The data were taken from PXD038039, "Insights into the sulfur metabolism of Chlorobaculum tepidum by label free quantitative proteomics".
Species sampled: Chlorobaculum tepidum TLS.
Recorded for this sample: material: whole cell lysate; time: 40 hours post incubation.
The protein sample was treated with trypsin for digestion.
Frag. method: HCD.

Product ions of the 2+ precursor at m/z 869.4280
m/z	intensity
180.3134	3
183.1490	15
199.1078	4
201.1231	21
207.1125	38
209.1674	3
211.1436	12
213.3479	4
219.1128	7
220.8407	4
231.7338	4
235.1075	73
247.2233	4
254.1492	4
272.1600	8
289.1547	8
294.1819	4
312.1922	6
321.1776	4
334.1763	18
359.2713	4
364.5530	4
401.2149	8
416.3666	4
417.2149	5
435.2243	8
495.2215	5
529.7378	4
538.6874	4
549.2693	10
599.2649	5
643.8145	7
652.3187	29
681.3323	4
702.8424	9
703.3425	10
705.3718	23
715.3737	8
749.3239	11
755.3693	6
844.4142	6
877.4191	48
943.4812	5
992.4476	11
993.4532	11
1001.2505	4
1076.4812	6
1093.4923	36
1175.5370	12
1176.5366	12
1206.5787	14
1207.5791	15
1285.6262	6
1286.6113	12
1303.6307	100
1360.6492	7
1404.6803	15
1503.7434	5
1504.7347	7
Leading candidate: YAVTPLTDGDRPMSSK (confident)
Chemical formula: C74H120N20O26S
Mass error: +0.6 ppm
Explained intensity: 79%
Bonds covered: 10 of 15
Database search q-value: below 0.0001
Source protein: Porin domain-containing protein (CT0893, Q8KE01)
Position in protein: 318-333
Taxon: Chlorobaculum tepidum
Precursor neutral mass: 1736.841 Da
Order taken from the database: Y1-A2, G9-D10, P12-M13, S14-K16
Fragment annotation:
183.15 → PL-CO internal
199.11 → TP internal
201.12 → VT internal
207.11 → a2
211.14 → PL internal
235.11 → b2
254.15 → AVT-H2O internal
272.16 → AVT internal
294.18 → TPL-H2O internal
312.19 → TPL internal
321.18 → y3
334.18 → b3
417.21 → b4-H2O
435.22 → b4
549.27 → y5
599.26 → PLTDGD internal
652.32 → y12^2
702.84 → y13^2
703.34 → y13^2 isotope
705.37 → y6
877.42 → y8
992.45 → y9
993.45 → y9 isotope
1093.49 → y10
1206.58 → y11
1207.58 → y11 isotope
1285.63 → y12-H2O
1286.61 → y12-NH3
1303.63 → y12
1404.68 → y13
1503.74 → y14
1504.73 → y14 isotope